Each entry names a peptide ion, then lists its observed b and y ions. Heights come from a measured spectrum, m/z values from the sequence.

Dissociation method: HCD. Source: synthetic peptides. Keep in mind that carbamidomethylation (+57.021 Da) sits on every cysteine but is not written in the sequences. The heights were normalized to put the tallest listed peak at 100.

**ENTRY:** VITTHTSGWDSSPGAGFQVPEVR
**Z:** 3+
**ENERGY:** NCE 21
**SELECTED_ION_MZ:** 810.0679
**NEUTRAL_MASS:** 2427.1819
mz	Height %	Annotation
175.1190	3	y1
213.1598	3	b2
250.6450	1	y4^2
274.1874	3	y2
364.2085	2	y6^2
437.7427	2	y7^2
500.2827	42	y4
501.7720	1	y9^2
549.7643	3	b10^2
578.8091	100	y11^2
593.2804	3	b11^2
599.3511	14	y5
622.3251	9	y12^2
636.7964	6	b12^2
685.3228	1	b13^2
713.8335	5	b14^2
723.3546	2	y14^2
727.4097	14	y6
749.3521	10	b15^2
777.8628	7	b16^2
851.3970	5	b17^2
874.4781	7	y7
915.4263	8	b18^2
931.4996	23	y8
964.9605	15	b19^2
983.4945	5	b9
1002.5367	2	y9
1013.4869	1	b20^2
1059.5582	5	y10
1098.5215	4	b10
1108.5220	3	y21^2
1127.5424	1	b22^2
1156.6110	21	y11
1185.5535	4	b11
1243.6429	1	y12
1272.5854	23	b12
1554.7183	1	b16
//

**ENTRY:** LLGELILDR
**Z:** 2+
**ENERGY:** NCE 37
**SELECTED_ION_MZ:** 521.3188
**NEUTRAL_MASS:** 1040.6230
mz	Height %	Annotation
175.1190	27	y1
227.1754	16	b2
284.1969	4	b3
290.1459	4	y2
403.2299	11	y3
413.2395	9	b4
516.3140	16	y4
526.3235	2	b5
629.3981	24	y5
758.4407	7	y6
815.4622	100	y7
928.5462	17	y8
//

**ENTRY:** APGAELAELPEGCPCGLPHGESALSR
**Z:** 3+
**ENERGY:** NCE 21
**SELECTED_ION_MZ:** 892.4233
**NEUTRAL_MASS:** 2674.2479
mz	Height %	Annotation
297.1557	5	b4
426.1983	7	b5
477.2436	12	y9^2
539.2824	12	b6
610.3195	9	b7
690.8381	9	y13^2
719.3682	2	y7
739.3621	12	b8
799.3641	9	y15^2
852.4462	37	b9
912.4118	100	y17^2
953.4799	19	y9
968.9539	23	y18^2
1033.4751	19	y19^2
1068.9937	19	y20^2
1125.5358	9	y21^2
1190.0570	5	y22^2
1225.5756	2	y23^2
1254.0863	5	y24^2
1295.5936	5	b13
1380.6688	5	y13
//

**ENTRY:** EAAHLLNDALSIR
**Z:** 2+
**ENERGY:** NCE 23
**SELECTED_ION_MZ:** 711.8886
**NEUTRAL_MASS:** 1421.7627
mz	Height %	Annotation
175.1190	22	y1
375.2350	18	y3
409.1830	48	b4
488.3191	9	y4
522.2671	66	b5
559.3562	34	y5
576.3302	100	y10^2
611.8488	48	y11^2
635.3511	32	b6
647.3673	21	y12^2
674.3832	11	y6
788.4261	49	y7
864.4210	27	b8
901.5101	90	y8
1014.5942	55	y9
1048.5422	11	b10
//

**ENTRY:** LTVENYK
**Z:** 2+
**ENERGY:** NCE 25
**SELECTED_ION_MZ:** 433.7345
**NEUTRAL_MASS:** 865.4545
mz	Height %	Annotation
147.1128	2	y1
215.1390	28	b2
310.1761	4	y2
326.6687	4	y5^2
377.1925	4	y6^2
424.2191	8	y3
553.2617	21	y4
652.3301	100	y5
753.3777	68	y6
//

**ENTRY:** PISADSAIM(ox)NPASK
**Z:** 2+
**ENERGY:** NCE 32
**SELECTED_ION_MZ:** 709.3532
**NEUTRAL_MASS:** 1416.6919
mz	Height %	Annotation
147.1128	10	y1
211.1441	70	b2
234.1448	14	y2
298.1761	36	b3
305.1819	4	y3
369.2133	9	b4
402.2347	50	y4
484.2402	20	b5
516.2776	24	y5
571.2722	5	b6
642.3093	8	b7
663.3130	27	y6
755.3934	5	b8
776.3971	19	y7
847.4342	15	y8
902.4288	4	b9
934.4662	30	y9
1016.4717	8	b10
1049.4932	28	y10
1120.5303	21	y11
1207.5624	100	y12
1320.6464	11	y13
//

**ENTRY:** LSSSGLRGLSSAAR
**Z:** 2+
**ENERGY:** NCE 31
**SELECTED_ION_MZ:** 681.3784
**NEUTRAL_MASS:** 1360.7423
mz	Height %	Annotation
175.1190	100	y1
201.1234	26	b2
246.1561	4	y2
317.1932	4	y3
404.2252	5	y4
409.2356	4	y8^2
491.2572	14	y5
494.2883	6	y10^2
537.8044	13	y11^2
545.2930	3	b6
581.3204	3	y12^2
604.3413	3	y6
624.8364	10	y13^2
661.3628	58	y7
701.3940	19	b7
871.4996	10	b9
958.5316	5	b10
1045.5636	10	b11
1116.6007	20	b12
1187.6378	49	b13
//

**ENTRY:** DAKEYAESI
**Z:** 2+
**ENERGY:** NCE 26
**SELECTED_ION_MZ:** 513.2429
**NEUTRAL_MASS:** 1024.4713
mz	Height %	Annotation
132.1019	51	y1
187.0713	4	b2
219.1339	100	y2
315.1663	4	b3
404.1796	4	b7^2
444.2089	8	b4
607.2722	13	b5
678.3093	25	b6
807.3519	57	b7
839.4146	7	y7
894.3840	33	b8
//